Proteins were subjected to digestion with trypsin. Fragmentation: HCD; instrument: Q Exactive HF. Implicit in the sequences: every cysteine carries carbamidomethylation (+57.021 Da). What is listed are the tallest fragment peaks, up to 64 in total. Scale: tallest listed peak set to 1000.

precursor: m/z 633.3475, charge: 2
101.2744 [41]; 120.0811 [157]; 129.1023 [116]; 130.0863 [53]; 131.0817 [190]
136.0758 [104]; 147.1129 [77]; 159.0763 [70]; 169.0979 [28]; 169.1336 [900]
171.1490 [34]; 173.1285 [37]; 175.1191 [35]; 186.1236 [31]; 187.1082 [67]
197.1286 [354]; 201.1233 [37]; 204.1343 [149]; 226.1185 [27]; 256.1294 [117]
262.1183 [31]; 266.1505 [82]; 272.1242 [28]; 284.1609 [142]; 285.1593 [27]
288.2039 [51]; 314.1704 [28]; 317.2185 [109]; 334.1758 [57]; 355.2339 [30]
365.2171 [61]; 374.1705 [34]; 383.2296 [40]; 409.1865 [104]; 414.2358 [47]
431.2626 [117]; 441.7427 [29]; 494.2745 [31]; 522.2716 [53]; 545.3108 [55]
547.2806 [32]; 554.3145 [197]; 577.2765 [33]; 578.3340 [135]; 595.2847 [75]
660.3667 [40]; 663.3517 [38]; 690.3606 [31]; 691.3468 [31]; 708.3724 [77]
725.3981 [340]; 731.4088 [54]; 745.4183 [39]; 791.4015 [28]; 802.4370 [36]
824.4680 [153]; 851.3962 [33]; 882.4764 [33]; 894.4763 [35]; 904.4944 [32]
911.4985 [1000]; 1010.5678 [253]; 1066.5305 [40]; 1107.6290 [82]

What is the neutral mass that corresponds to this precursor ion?
In daltons, 1264.680, from (m/z − 1.00728) × 2.

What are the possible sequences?
SAPVSVFFNIGK
ID confidence: very high, 99%

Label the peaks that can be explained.
y1+ at 147.11; y2+ at 204.13; y3+ at 317.22; y4+ at 431.26; y5+ at 578.33; y6+ at 725.40; y7+ at 824.47; y8+ at 911.50; y9+ at 1010.57; y10+ at 1107.63; y10++ at 554.31; b2+ at 159.08; b3+ at 256.13; y1-H2O+ at 129.10; y1-NH3+ at 130.09; y2-H2O+ at 186.12; y2-NH3+ at 187.11; y4-NH3+ at 414.24; y6-NH3+ at 708.37; y8-NH3+ at 894.48; y10-H2O++ at 545.31; a2+ at 131.08; internal-AP at 169.10; internal-PV-CO at 169.13; internal-PV at 197.13; internal-FN at 262.12; internal-PVS-H2O at 266.15; internal-PVS at 284.16; internal-SVF at 334.18; internal-PVSV at 383.23; internal-FFN at 409.19; internal-FFNI at 522.27; imm. F at 120.08

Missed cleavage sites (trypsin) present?
No site was missed.

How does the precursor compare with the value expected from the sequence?
The m/z calculates to 633.3481, so the error is -0.9 ppm.

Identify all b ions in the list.
b2 and b3.

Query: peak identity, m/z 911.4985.
Peak at m/z 911.4985, assigned y8+: the last 8 residues (SVFFNIGK), charge 1+.